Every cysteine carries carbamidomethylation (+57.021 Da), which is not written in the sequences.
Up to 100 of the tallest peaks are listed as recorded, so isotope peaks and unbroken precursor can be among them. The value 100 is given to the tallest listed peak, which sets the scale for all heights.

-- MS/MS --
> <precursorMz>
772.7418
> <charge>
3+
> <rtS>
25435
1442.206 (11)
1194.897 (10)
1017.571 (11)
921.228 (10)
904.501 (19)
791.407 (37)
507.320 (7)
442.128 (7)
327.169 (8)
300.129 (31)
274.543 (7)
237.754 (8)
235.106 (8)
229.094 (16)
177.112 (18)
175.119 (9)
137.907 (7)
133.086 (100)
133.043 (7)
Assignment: NNAITAAVEAACLILSVDETIK, low
Ions assigned: 133.043: imm. C(cam), 229.094: b2, 300.129: b3, 791.407: y7, 904.501: y8, 1017.571: y9

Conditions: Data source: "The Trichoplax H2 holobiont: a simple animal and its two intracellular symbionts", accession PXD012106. The sample derives from Trichoplax sp. H2. The sample: material: whole animals. Proteolysis was carried out with trypsin. Instrument: Q Exactive (fragmentation by HCD).